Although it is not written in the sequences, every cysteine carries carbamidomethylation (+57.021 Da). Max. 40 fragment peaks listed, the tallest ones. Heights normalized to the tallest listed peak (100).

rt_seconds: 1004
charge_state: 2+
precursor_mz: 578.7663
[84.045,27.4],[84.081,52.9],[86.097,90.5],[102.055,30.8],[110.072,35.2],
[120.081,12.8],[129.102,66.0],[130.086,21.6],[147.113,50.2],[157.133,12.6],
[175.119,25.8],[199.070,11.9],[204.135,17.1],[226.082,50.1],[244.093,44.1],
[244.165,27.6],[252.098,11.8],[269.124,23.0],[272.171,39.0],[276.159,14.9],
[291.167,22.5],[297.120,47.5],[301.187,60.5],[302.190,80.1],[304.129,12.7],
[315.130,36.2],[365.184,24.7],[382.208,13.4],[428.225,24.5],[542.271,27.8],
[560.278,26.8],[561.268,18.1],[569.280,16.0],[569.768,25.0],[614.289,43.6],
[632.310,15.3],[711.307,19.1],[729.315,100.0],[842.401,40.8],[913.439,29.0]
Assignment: ENAIDGEHSGK
Confidence in the match: 99%
Mods: none; Calculated monoisotopic mass: 1155.5156 Da; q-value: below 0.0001; Protein: Semaphorin-3A (SEMA3A, Q14563); Position in protein: 249-259; Neutral mass: 1155.518 Da; Residues whose order the peaks leave open: E1-N2, I4-D5, G6-E7
Ion assignments:
  84.045 Imm-E-H2O
  84.081 Imm-K-NH3
  86.097 Imm-L/I
  102.055 a1
  110.072 Imm-H
  129.102 y1-H2O
  130.086 y1-NH3
  147.113 y1
  204.135 y2
  226.082 b2-H2O
  244.093 b2
  291.167 y3
  297.120 b3-H2O
  315.130 b3
  428.225 y4
  614.289 y6
  842.401 y8
  913.439 y9

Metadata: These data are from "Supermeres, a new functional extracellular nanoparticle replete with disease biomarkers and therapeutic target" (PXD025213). The sample derives from Homo sapiens. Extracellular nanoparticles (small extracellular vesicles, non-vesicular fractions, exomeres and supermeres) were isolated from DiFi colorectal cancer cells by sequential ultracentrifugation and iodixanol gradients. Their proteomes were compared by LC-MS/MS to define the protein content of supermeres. Peptides were produced with trypsin as the protease. The instrument was Q Exactive Plus, and the fragmentation method was HCD.